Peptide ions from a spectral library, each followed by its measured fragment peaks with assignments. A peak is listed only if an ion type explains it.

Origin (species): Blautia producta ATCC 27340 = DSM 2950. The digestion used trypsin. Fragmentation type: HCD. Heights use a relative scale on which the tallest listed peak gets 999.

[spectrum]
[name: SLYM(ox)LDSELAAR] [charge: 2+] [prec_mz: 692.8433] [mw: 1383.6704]
Ion m/z | norm. int. | assignment
102.055 | 450 | immonium E
136.075 | 837 | immonium Y
173.128 | 711 | a2
175.118 | 172 | y1
183.111 | 129 | b2-18
201.122 | 823 | b2
246.154 | 165 | y2
314.170 | 323 | int(ELA)
317.191 | 128 | y3
364.185 | 180 | b3
401.201 | 233 | int(SELA)
646.348 | 364 | y6
761.376 | 727 | y7
874.457 | 999 | y8
957.500 | 268 | y9-64
1021.486 | 290 | y9
1120.556 | 167 | y10-64
1184.547 | 128 | y10
Match probability: 99%

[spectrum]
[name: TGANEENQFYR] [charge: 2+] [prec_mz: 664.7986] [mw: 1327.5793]
Ion m/z | norm. int. | assignment
101.070 | 259 | immonium Q
102.055 | 265 | immonium E
159.076 | 859 | b2
230.113 | 479 | b3
241.081 | 329 | int(EE-18)
259.090 | 373 | int(EE)
727.348 | 881 | y5
856.384 | 999 | y6
985.433 | 918 | y7
1099.474 | 724 | y8
Match probability: 99%

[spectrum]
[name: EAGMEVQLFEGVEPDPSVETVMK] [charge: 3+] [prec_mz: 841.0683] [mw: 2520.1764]
Ion m/z | norm. int. | assignment
102.055 | 281 | a1
120.081 | 326 | immonium F
129.102 | 220 | y1-18
130.086 | 96 | y1-17
147.113 | 99 | y1
230.113 | 999 | a3
258.107 | 90 | b3
286.137 | 105 | int(EGV)
334.139 | 112 | int(FEG)
397.208 | 108 | y7^2+
445.735 | 233 | y8^2+
478.267 | 86 | y4
500.181 | 115 | b5-18
551.778 | 112 | y10^2+
599.244 | 131 | b6-18
617.262 | 95 | b6
858.398 | 175 | b8
890.464 | 773 | y8
1005.473 | 203 | b9
1102.537 | 650 | y10
1191.530 | 143 | b11
1231.563 | 131 | y11
Match probability: 99%

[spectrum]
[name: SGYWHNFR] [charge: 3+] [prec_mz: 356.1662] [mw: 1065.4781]
Ion m/z | norm. int. | assignment
110.071 | 418 | immonium H
117.066 | 156 | a2
120.081 | 880 | immonium F
136.076 | 999 | immonium Y
145.061 | 120 | b2
159.091 | 748 | immonium W
175.118 | 246 | y1
252.109 | 67 | int(HN)
287.148 | 348 | y4^2+
322.188 | 106 | y2
324.146 | 79 | int(WH)
371.672 | 416 | y5-17^2+
380.188 | 134 | y5^2+
419.201 | 75 | y3-17
436.230 | 548 | y3
461.720 | 79 | y6^2+
490.230 | 69 | y7^2+
556.263 | 139 | y4-17
573.288 | 995 | y4
759.368 | 348 | y5
Match probability: 99%